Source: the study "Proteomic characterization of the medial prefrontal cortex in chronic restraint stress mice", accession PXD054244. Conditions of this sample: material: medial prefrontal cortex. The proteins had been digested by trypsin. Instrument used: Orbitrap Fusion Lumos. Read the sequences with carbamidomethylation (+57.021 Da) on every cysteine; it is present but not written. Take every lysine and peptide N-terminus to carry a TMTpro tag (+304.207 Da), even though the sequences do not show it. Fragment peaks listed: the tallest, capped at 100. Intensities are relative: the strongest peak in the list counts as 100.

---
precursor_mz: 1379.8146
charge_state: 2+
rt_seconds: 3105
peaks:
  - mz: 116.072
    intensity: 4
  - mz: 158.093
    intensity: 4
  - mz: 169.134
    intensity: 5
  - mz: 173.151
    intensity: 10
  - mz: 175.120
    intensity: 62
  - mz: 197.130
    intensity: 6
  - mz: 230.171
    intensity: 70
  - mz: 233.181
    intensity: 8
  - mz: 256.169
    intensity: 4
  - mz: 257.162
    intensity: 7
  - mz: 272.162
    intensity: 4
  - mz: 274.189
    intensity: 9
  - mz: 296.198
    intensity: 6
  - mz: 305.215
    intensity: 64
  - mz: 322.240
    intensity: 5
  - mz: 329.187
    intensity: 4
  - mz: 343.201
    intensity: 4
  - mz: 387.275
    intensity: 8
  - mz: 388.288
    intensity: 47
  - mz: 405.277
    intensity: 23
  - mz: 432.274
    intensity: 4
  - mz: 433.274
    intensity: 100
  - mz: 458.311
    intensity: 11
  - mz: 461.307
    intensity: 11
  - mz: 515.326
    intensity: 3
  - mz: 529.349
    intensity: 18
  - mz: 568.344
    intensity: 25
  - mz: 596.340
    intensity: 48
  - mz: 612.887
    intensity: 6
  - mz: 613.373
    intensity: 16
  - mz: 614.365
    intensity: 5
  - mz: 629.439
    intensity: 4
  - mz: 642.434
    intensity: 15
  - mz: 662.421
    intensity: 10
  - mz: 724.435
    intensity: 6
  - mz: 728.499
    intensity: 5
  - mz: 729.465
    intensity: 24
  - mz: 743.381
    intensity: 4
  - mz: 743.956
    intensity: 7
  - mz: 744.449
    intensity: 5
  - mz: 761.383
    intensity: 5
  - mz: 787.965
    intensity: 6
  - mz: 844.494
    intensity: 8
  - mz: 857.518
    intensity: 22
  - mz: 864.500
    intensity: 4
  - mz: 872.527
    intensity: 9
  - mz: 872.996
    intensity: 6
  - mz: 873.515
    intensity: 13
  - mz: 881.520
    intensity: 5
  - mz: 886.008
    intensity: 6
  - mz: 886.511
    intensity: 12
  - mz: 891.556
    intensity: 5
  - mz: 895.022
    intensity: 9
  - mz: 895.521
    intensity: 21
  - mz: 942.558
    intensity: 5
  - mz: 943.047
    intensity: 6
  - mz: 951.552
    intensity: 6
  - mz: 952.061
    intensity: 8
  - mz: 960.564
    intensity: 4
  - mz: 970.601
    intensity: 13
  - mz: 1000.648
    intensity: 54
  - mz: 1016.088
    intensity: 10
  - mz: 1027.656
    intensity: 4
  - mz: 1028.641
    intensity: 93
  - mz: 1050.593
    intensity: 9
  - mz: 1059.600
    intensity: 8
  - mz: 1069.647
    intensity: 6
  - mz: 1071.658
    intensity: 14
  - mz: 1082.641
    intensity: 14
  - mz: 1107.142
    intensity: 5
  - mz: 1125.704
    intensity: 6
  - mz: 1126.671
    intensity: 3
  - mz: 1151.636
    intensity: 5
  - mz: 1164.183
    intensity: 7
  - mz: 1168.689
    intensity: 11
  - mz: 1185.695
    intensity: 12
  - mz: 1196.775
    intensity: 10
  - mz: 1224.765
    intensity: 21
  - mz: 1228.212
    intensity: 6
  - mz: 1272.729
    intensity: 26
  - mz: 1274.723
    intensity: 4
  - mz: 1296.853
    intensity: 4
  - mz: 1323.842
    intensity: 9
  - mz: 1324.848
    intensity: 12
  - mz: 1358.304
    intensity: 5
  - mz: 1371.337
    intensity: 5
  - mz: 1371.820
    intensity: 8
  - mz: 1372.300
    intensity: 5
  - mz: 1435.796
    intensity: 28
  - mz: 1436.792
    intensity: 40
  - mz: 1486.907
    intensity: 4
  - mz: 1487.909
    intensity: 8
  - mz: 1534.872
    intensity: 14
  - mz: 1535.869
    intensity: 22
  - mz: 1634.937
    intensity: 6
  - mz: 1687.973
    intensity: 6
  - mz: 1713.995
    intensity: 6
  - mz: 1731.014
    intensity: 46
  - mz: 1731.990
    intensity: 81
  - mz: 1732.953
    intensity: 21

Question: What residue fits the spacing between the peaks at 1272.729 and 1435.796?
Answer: It works out to 163.067, which fits tyrosine (Y) (residue mass 163.063).

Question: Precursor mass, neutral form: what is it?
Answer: Using (m/z − 1.00728) × 2, the mass is 2757.615 Da.

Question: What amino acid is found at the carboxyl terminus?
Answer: R (arginine).

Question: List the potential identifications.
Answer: QYKPVVYSNTIQSLAAIVR
P(correct): 99%
Other candidates: none

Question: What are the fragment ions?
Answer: y1 = 175.120; y2 = 274.189; y3 = 387.275; y4 = 458.311; y5 = 529.349; y6 = 642.434; y7 = 729.465; y8 = 857.518; y9 = 970.601; y10 = 1071.658; y11 = 1185.695; y12 = 1272.729; y13 = 1435.796; y14 = 1534.872; y16 = 1731.014; b1 = 433.274; b2 = 596.340; b3 = 1028.641; b4 = 1125.704; b5 = 1224.765; b6 = 1323.842; b7 = 1486.907; b9 = 1687.973; b9++ = 844.494; b10++ = 895.022; b11++ = 951.552; y1-NH3 = 158.093; y2-NH3 = 257.162; y11-NH3 = 1168.689; b10-H2O++ = 886.008; b10-NH3++ = 886.511; b11-H2O++ = 942.558; b11-NH3++ = 943.047; b13-NH3++ = 1050.593; b14-NH3++ = 1107.142; a1 = 405.277; a2 = 568.344; a3 = 1000.648; a5 = 1196.775; PV-CO internal = 169.134; PV internal = 197.130; LAA internal = 256.169; SLA internal = 272.162; PVV internal = 296.198; TIQ internal = 343.201; KPVV internal = 728.499; tag ion = 305.215; b11++ iso1 = 952.061; b6 iso1 = 1324.848; y13 iso1 = 1436.792; b7 iso1 = 1487.909; y14 iso1 = 1535.869

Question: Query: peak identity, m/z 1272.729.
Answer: At m/z 1272.729: y12, corresponding to the last 12 residues (SNTIQSLAAIVR), charge 1+.

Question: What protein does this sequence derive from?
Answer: Guanine nucleotide-binding protein G(o) subunit alpha (Gnao1, P18872), residues 68 to 86.

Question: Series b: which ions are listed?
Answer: b1, b2, b3, b4, b5, b6, b7, b9, b10 and b11.

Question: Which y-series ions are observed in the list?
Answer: y1, y2, y3, y4, y5, y6, y7, y8, y9, y10, y11, y12, y13, y14 and y16.